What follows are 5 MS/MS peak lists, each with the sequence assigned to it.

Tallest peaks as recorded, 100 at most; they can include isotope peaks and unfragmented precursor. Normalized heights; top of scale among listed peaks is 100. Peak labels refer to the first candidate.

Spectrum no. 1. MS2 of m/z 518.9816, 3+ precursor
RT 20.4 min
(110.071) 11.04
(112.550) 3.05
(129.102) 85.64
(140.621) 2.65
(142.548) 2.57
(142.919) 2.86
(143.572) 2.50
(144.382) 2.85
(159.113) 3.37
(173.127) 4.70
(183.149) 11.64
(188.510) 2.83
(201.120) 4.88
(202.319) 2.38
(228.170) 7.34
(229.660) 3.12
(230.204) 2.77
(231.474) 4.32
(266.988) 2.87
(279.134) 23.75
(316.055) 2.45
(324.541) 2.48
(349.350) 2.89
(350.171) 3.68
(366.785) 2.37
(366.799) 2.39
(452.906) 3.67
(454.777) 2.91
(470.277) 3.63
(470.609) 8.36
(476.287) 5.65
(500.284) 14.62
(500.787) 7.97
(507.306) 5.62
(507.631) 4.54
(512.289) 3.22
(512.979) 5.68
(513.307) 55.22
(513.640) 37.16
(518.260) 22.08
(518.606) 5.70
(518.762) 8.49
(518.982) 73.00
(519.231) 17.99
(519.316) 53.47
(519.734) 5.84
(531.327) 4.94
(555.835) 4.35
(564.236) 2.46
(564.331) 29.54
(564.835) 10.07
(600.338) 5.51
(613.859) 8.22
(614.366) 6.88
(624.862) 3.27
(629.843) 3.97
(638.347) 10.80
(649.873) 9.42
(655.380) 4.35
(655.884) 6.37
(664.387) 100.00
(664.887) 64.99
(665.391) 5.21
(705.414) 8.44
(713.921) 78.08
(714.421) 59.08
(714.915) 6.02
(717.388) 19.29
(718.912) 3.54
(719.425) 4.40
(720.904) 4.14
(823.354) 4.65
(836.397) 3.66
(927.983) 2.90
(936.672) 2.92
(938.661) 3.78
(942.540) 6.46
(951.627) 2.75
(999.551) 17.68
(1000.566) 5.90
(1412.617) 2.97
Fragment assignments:
531.327 y4
717.388 y6
942.540 y8
999.551 y9
500.284 y9(2+)
564.331 y10(2+)
613.859 y11(2+)
664.387 y12(2+)
713.921 y13(2+)
476.287 y13(3+)
228.170 b2
655.380 b12(2+)
129.102 y1-H2O
655.884 y12-NH3(2+)
705.414 y13-NH3(2+)
512.979 parent-H2O(3+)
513.307 parent-NH3(3+)
518.982 parent(3+)
500.787 y9(2+) M+1
513.640 parent-NH3(3+) M+1
519.316 parent(3+) M+1
564.835 y10(2+) M+1
614.366 y11(2+) M+1
664.887 y12(2+) M+1
665.391 y12(2+) M+2
714.421 y13(2+) M+1
Peptide matches:
* KVTVKGPKGEERVK, very high, 99%
Modifications: none
Cleavages seen: 9 of 13
From protein: Filamin-A (FLNA, P21333)
Measured neutral mass: 1553.923 Da

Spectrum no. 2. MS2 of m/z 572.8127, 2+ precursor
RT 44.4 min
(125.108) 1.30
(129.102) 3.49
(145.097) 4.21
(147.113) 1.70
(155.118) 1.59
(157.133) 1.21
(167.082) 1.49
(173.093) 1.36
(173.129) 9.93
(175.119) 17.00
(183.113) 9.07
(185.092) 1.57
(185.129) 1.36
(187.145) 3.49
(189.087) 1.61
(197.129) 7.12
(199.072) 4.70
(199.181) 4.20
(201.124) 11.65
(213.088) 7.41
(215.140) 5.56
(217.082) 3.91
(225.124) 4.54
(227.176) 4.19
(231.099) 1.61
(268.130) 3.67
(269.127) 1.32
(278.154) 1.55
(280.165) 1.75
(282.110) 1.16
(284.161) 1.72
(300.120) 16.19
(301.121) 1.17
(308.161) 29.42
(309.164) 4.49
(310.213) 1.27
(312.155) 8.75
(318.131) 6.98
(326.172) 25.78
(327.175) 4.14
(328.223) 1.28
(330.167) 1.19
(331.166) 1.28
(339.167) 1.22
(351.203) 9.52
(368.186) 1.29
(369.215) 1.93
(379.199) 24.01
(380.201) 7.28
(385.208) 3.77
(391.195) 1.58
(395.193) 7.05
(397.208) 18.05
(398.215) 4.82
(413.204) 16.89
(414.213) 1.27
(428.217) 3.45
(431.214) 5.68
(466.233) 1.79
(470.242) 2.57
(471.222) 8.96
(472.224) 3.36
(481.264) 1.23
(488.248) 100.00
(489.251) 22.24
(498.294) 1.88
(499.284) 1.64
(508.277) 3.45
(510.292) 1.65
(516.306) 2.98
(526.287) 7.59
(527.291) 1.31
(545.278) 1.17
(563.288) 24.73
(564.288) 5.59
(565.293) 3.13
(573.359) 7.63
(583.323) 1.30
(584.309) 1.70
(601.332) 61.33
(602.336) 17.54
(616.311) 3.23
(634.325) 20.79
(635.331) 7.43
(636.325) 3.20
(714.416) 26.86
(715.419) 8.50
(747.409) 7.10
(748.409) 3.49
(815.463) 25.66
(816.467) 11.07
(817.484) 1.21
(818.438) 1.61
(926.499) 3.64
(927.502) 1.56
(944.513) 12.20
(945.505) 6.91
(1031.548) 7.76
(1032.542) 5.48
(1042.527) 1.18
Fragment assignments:
175.119 y1
391.195 y3
488.248 y4
601.332 y5
714.416 y6
815.463 y7
944.513 y8
1031.548 y9
201.124 b2
330.167 b3
431.214 b4
470.242 y4-H2O
471.222 y4-NH3
583.323 y5-H2O
584.309 y5-NH3
926.499 y8-H2O
183.113 b2-H2O
312.155 b3-H2O
413.204 b4-H2O
526.287 b5-H2O
173.129 a2
167.082 int(PS-H2O)
185.092 int(PS)
187.145 int(TI-CO)
189.087 int(SE-CO)
197.129 int(TI-H2O)
199.072 int(SE-H2O)
199.181 int(II-CO)
213.088 int(ET-H2O)
215.140 int(TI)
217.082 int(SE)
227.176 int(II)
231.099 int(ET)
300.120 int(SET-H2O)
310.213 int(TII-H2O)
318.131 int(SET)
328.223 int(TII)
301.121 int(SET-H2O) M+1
472.224 y4-NH3 M+1
489.251 y4 M+1
527.291 b5-H2O M+1
602.336 y5 M+1
715.419 y6 M+1
816.467 y7 M+1
927.502 y8-H2O M+1
1032.542 y9 M+1
Peptide matches:
* LSETIIPSER, very high, 99%
Modifications: none
Cleavages seen: 8 of 9
From protein: Uncharacterized protein C5orf34 (C5orf34, Q96MH7)
Measured neutral mass: 1143.611 Da

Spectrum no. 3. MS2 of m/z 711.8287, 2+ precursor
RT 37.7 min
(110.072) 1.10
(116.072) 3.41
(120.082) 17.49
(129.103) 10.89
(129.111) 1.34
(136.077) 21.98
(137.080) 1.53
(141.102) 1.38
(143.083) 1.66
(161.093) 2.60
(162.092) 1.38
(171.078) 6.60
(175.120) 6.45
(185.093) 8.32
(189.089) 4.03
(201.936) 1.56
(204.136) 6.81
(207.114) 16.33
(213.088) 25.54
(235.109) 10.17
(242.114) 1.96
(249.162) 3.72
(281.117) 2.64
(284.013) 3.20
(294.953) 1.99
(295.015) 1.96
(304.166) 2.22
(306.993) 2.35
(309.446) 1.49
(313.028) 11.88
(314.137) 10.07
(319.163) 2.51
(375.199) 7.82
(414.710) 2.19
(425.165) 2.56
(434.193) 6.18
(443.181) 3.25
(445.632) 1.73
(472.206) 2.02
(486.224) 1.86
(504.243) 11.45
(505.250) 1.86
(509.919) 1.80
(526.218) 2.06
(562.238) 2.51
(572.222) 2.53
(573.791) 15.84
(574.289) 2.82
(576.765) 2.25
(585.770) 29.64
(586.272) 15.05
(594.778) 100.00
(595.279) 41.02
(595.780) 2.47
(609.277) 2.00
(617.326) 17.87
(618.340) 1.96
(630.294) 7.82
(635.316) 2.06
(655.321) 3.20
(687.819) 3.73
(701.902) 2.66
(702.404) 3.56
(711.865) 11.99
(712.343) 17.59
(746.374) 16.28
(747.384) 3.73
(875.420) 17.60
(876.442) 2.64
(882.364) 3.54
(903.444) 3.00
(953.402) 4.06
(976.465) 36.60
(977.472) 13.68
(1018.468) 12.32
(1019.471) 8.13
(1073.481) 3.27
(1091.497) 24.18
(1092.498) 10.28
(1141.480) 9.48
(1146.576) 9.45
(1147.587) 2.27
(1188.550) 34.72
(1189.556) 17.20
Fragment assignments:
175.120 y1
304.166 y2
375.199 y3
504.243 y4
617.326 y5
746.374 y6
875.420 y7
976.465 y8
1091.497 y9
1188.550 y10
594.778 y10(2+)
630.294 y11(2+)
235.109 b2
1073.481 y9-H2O
585.770 y10-H2O(2+)
207.114 a2
185.093 int(PD-CO)
213.088 int(PD)
314.137 int(PDT)
443.181 int(PDTE)
572.222 int(PDTEE)
136.077 imm Y
137.080 imm Y M+1
505.250 y4 M+1
586.272 y10-H2O(2+) M+1
595.279 y10(2+) M+1
595.780 y10(2+) M+2
747.384 y6 M+1
977.472 y8 M+1
1092.498 y9 M+1
1189.556 y10 M+1
Peptide matches:
* YAPDTEELEAER, very high, 99%
Modifications: none
Cleavages seen: 11 of 11
From protein: Putative ribosome-binding factor A, mitochondrial (RBFA, Q8N0V3)
Measured neutral mass: 1421.643 Da

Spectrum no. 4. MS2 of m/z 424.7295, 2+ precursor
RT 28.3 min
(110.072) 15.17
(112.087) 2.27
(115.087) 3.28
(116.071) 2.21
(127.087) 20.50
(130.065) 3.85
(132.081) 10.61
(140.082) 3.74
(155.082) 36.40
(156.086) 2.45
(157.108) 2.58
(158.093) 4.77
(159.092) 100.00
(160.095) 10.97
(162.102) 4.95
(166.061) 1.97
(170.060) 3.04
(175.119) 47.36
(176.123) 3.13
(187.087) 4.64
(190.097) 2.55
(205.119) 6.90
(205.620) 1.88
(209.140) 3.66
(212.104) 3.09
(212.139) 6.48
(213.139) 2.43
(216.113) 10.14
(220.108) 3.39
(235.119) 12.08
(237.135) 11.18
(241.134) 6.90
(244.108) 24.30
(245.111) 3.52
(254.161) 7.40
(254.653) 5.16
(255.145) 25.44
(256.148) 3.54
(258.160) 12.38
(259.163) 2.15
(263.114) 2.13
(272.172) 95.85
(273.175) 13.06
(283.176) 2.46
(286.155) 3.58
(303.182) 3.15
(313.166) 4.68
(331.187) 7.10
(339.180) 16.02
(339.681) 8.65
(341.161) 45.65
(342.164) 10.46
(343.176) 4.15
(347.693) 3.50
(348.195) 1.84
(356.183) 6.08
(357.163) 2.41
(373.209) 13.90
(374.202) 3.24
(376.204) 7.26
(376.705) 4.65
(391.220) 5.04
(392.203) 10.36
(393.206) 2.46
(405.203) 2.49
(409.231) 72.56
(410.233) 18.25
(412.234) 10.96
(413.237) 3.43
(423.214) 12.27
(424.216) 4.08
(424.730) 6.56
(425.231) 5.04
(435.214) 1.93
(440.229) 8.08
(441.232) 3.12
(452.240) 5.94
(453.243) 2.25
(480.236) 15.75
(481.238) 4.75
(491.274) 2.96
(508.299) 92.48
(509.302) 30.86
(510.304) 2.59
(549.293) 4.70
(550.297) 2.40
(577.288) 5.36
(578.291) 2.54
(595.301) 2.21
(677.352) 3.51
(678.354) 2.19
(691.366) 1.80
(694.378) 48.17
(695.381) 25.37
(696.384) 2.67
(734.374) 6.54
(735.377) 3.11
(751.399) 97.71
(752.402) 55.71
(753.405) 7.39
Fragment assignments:
175.119 y1
272.172 y2
409.231 y3
508.299 y4
254.653 y4(2+)
694.378 y5
347.693 y5(2+)
751.399 y6
376.204 y6(2+)
155.082 b2
341.161 b3
440.229 b4
577.288 b5
157.108 y1-H2O
158.093 y1-NH3
254.161 y2-H2O
255.145 y2-NH3
391.220 y3-H2O
392.203 y3-NH3
491.274 y4-NH3
677.352 y5-NH3
339.180 y5-NH3(2+)
734.374 y6-NH3
127.087 a2
313.166 a3
412.234 a4
549.293 a5
424.730 parent(2+)
209.140 int(VH-CO)
216.113 int(GW-CO)
235.119 int(HP)
237.135 int(VH)
244.108 int(GW)
258.160 int(WV-CO)
286.155 int(WV)
343.176 int(GWV)
423.214 int(WVH)
480.236 int(GWVH)
110.072 imm H
112.087 imm R-NH3
159.092 imm W
156.086 b2 M+1
160.095 imm W M+1
176.123 y1 M+1
245.111 int(GW) M+1
256.148 y2-NH3 M+1
259.163 int(WV-CO) M+1
273.175 y2 M+1
339.681 y5-NH3(2+) M+1
342.164 b3 M+1
348.195 y5(2+) M+1
376.705 y6(2+) M+1
393.206 y3-NH3 M+1
410.233 y3 M+1
413.237 a4 M+1
424.216 int(WVH) M+1
425.231 parent(2+) M+1
441.232 b4 M+1
481.238 int(GWVH) M+1
509.302 y4 M+1
510.304 y4 M+2
550.297 a5 M+1
578.291 b5 M+1
678.354 y5-NH3 M+1
695.381 y5 M+1
696.384 y5 M+2
735.377 y6-NH3 M+1
752.402 y6 M+1
753.405 y6 M+2
Peptide matches:
* PGWVHPR, very high, 99%
Modifications: none
Cleavages seen: 6 of 6
From protein: Galactosylgalactosylxylosylprotein 3-beta-glucuronosyltransferase 3 (B3GAT3, O94766)
Measured neutral mass: 847.444 Da

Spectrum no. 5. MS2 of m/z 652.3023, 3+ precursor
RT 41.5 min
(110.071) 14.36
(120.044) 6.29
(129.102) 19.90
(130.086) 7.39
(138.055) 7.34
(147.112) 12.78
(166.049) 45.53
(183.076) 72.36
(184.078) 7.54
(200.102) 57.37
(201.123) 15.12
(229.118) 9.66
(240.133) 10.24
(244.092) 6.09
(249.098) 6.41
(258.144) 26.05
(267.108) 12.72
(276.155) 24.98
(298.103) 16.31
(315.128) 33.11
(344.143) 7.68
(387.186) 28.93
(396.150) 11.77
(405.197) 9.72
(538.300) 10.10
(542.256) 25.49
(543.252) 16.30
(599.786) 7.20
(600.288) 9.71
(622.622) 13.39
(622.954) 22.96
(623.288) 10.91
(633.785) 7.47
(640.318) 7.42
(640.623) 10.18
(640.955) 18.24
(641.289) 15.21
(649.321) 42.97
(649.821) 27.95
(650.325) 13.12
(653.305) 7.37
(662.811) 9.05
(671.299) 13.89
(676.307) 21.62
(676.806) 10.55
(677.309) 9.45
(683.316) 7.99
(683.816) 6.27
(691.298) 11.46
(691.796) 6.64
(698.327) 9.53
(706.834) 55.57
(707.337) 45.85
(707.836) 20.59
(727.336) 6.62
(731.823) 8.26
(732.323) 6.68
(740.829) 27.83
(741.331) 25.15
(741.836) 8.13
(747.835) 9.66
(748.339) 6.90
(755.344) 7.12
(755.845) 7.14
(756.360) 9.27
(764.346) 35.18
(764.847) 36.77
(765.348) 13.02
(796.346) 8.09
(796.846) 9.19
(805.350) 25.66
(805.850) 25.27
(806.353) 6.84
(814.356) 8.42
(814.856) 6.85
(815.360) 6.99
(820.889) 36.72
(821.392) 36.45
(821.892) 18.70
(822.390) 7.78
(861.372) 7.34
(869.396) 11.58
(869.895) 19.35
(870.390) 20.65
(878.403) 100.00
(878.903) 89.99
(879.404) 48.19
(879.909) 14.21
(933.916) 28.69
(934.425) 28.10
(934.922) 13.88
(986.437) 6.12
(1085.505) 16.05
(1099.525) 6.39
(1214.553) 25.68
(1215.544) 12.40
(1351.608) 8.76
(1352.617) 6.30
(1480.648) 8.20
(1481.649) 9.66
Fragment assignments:
147.112 y1
276.155 y2
405.197 y3
542.256 y4
671.299 y5
599.786 y9(2+)
649.321 y10(2+)
706.834 y11(2+)
764.346 y12(2+)
820.889 y13(2+)
878.403 y14(2+)
200.102 b2
315.128 b3
129.102 y1-H2O
130.086 y1-NH3
258.144 y2-H2O
387.186 y3-H2O
640.318 y10-H2O(2+)
755.344 y12-H2O(2+)
869.396 y14-H2O(2+)
869.895 y14-NH3(2+)
933.916 y15-NH3(2+)
183.076 b2-NH3
298.103 b3-NH3
698.327 b12-H2O(2+)
201.123 int(DL-CO)
229.118 int(DL)
244.092 int(QD)
249.098 int(EH-H2O)
267.108 int(EH)
344.143 int(DLD)
396.150 int(EEH)
110.071 imm H
184.078 b2-NH3 M+1
600.288 y9(2+) M+1
649.821 y10(2+) M+1
650.325 y10(2+) M+2
707.337 y11(2+) M+1
707.836 y11(2+) M+2
755.845 y12-H2O(2+) M+1
764.847 y12(2+) M+1
765.348 y12(2+) M+2
821.392 y13(2+) M+1
821.892 y13(2+) M+2
822.390 y13(2+) M+3
870.390 y14-NH3(2+) M+1
878.903 y14(2+) M+1
879.404 y14(2+) M+2
879.909 y14(2+) M+3
934.425 y15-NH3(2+) M+1
934.922 y15-NH3(2+) M+2
Peptide matches:
* AQDLDDVIREEEHEEK, very high, 99%
Modifications: none
Cleavages seen: 11 of 15
From protein: Zinc finger CCHC domain-containing protein 7 (ZCCHC7, Q8N3Z6)
Measured neutral mass: 1953.885 Da

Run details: The analysed material came from Homo sapiens. The fragmentation method was HCD.